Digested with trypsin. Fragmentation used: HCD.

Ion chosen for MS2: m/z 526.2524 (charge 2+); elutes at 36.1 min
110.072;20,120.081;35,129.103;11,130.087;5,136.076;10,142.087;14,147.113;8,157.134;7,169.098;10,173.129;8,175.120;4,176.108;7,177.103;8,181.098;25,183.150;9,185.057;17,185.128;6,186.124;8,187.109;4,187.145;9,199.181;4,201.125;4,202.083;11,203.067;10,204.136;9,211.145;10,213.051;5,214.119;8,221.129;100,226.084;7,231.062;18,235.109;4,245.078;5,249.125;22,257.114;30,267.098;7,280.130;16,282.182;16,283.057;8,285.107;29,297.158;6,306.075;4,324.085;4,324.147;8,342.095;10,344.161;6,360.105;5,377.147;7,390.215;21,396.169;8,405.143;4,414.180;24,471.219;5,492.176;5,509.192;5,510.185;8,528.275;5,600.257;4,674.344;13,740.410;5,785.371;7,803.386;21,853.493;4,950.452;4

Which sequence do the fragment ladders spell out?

The neutral mass calculated from the precursor m/z 526.2524 and charge 2+ is 1050.490 Da.

Reading from the C-terminal end, the y series starts at water plus a proton (19.018):
y1 147.113: +128.095 = K
y2 204.136: +57.023 = G
y3 390.215: +186.079 = W
y5 674.344: +284.129 = a mass that would fit F + H
y6 803.386: +129.042 = E
y7 950.452: +147.066 = F
Interval from the last y ion to the full peptide (MH+): 101.05 = T

Partial sequence: TFE[284.129 Da]WGK.

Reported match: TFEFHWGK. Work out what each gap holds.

The gap of 284.129 is FH, calculated 284.127.
Its calculated mass is 1050.492 Da, and the precursor gives 1050.490.

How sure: confident, 99%
Peak labels: 110.072 immonium H | 120.081 immonium F | 129.103 y_1-H2O | 130.087 y_1-NH3 | 147.113 y_1 | 186.124 y_2-H2O | 187.109 y_2-NH3 | 204.136 y_2 | 221.129 a_2 | 249.125 b_2 | 390.215 y_3 | 396.169 int(EFH-H2O) | 414.180 int(EFH) | 471.219 int(FHW) | 600.257 int(EFHW) | 674.344 y_5 | 785.371 y_6-H2O | 803.386 y_6 | 950.452 y_7